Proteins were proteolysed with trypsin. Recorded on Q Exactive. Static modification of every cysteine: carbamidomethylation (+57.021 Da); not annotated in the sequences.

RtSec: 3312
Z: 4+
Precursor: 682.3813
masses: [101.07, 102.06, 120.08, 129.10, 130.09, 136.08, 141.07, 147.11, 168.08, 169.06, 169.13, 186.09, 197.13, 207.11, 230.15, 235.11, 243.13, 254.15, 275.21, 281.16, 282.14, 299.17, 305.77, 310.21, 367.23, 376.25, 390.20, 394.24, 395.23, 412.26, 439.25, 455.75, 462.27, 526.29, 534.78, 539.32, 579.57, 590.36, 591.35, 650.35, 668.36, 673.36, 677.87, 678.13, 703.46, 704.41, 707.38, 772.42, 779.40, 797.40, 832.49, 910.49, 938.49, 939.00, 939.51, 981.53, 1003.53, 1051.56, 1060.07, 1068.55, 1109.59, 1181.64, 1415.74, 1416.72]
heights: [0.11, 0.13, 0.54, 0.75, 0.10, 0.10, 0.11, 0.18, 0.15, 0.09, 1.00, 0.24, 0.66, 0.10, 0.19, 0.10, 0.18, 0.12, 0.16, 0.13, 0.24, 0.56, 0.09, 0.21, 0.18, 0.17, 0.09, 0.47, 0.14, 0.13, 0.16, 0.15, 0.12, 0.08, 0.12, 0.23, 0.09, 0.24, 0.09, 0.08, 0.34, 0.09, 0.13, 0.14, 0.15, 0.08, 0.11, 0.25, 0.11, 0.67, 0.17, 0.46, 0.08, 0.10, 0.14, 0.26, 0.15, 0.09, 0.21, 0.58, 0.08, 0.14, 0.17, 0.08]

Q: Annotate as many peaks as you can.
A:
a1	101.07
Imm-E	102.06
Imm-F	120.08
y1-H2O	129.10
y1-NH3	130.09
Imm-Y	136.08
y1	147.11
b2-H2O	168.08
b2-NH3	169.06
internal PV-CO	169.13
b2	186.09
internal PV	197.13
internal SF-CO	207.11
internal TK	230.15
internal SF	235.11
internal LE	243.13
y2	275.21
b3-H2O	281.16
b3-NH3	282.14
b3	299.17
internal LPV	310.21
y3	376.25
y6-H2O++	390.20
b4-H2O	394.24
b4	412.26
internal PVLE	439.25
y7++	455.75
internal SFKV	462.27
internal PVLES	526.29
y9++	534.78
y4	539.32
b6-H2O	590.36
b6-NH3	591.35
y5-H2O	650.35
y5	668.36
internal PVLESF	673.36
precursor-H2O++++	677.87
precursor-NH3++++	678.13
b7-H2O	703.46
y20+++	772.42
y6-H2O	779.40
y6	797.40
b8-H2O	832.49
y7	910.49
y8	981.53
y17++	1003.53
y18-NH3++	1051.56
y18++	1060.07
y9	1068.55
y10	1181.64
y12	1415.74

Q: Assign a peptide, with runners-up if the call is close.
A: QGLLPVLESFKVSFLSALEEYTKK
Confidence in the match: 99%